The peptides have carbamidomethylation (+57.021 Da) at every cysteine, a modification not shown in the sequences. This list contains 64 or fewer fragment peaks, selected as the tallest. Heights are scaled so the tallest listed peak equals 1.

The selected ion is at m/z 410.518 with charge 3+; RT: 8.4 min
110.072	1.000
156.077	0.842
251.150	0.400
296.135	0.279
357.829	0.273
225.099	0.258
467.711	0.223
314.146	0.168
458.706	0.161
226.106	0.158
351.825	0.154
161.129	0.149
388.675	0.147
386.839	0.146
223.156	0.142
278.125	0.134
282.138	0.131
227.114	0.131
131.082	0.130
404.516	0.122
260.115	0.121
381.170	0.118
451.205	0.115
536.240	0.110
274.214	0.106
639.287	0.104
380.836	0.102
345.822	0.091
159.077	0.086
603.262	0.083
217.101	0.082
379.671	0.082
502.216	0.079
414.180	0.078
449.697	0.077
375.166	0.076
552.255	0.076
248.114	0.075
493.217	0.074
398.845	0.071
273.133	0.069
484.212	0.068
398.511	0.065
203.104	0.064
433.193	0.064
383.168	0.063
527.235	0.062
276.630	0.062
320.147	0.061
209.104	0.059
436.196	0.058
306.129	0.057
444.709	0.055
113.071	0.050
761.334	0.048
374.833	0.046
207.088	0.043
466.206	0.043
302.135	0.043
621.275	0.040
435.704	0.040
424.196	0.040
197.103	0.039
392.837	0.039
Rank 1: ASHSAHSTHSAH, probability 99%
Chemical formula: C49H72N20O18 | Cleavages seen: 11 of 11 | From protein: ATP-dependent RNA helicase DHX15 (DHX15, O43143) | Protein positions: 79-90 | Measured neutral mass: 1228.532 Da | Stretches of unproven order: none
Interpreted peaks:
imm. H 110.072
y1 156.077
b3 296.135
y10(3+) 357.829
SH internal 225.099
y9(2+) 467.711
y3 314.146
b9(2+) 458.706
y4(2+) 226.106
y7(2+) 388.675
y11(3+) 386.839
b3-H2O 278.125
y2 227.114
a2 131.082
parent-H2O(3+) 404.516
b8-H2O(2+) 381.170
y4 451.205
y10(2+) 536.240
y6 639.287
b2 159.077
y4-H2O(2+) 217.101
y7-H2O(2+) 379.671
b9-H2O(2+) 449.697
y5 552.255
b10-H2O(2+) 493.217
y4-H2O 433.193
b4 383.168
y10-H2O(2+) 527.235
y5(2+) 276.630
y6(2+) 320.147
y2-H2O 209.104
b5-H2O 436.196
b8-H2O 761.334
SH-H2O internal 207.088
y6-H2O 621.275
y8(2+) 424.196
SH-CO internal 197.103

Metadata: Organism: Homo sapiens. Conditions of this sample: material: formalin-fixed paraffin-embedded tumor tissue; clinical group: diffuse large B-cell lymphoma; mixed: patient tumor and super-SILAC cell line standard; extract: tryptic peptides, strong anion exchange fractionation. Ion dissociation was performed by HCD.